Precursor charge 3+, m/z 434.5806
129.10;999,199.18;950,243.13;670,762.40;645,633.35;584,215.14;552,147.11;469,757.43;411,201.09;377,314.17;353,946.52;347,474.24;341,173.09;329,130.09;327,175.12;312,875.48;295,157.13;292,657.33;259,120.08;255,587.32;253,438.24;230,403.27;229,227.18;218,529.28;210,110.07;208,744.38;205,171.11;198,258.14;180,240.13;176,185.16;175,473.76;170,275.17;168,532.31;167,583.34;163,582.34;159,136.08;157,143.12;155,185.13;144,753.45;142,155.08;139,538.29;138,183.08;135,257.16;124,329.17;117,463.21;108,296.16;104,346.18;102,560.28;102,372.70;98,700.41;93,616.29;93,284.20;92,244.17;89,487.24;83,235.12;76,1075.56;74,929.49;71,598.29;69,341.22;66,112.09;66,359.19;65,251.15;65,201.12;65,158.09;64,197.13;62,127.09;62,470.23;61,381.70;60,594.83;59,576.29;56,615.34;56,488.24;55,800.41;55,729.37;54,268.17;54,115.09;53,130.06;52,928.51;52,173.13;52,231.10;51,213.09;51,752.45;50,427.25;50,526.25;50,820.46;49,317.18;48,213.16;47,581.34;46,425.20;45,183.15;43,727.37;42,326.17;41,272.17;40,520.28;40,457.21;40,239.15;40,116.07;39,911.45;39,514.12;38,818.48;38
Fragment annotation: 147.11 y(1) | 275.17 y(2) | 403.27 y(3) | 532.31 y(4) | 633.35 y(5) | 317.18 y(5)²⁺ | 762.40 y(6) | 381.70 y(6)²⁺ | 875.48 y(7) | 438.24 y(7)²⁺ | 946.52 y(8) | 473.76 y(8)²⁺ | 1075.56 y(9) | 538.29 y(9)²⁺ | 359.19 y(9)³⁺ | 594.83 y(10)²⁺ | 227.18 b(2) | 427.25 b(4) | 129.10 y(1)-H2O | 130.09 y(1)-NH3 | 257.16 y(2)-H2O | 258.14 y(2)-NH3 | 615.34 y(5)-H2O | 744.38 y(6)-H2O | 372.70 y(6)-H2O²⁺ | 928.51 y(8)-H2O | 929.49 y(8)-NH3 | 529.28 y(9)-H2O²⁺ | 199.18 a(2) | 296.16 int. LEA-H2O | 314.17 int. LEA
Candidates:
1. ILEALETEKQK, 0.99
Calculated mass: 1300.7238 Da | Error: -3.0 ppm | Bonds covered: 10 of 10 | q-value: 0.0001 | Organism: Homo sapiens

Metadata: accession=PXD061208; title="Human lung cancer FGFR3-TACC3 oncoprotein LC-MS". The biological source of the sample is Homo sapiens. Sample conditions: strain: A549; material: cell lysate immunoprecipitate; genotype: FGFR3 overexpression; extract: anti-FLAG immunoprecipitation. The digestion used trypsin. Instrument: Orbitrap Exploris 480, HCD.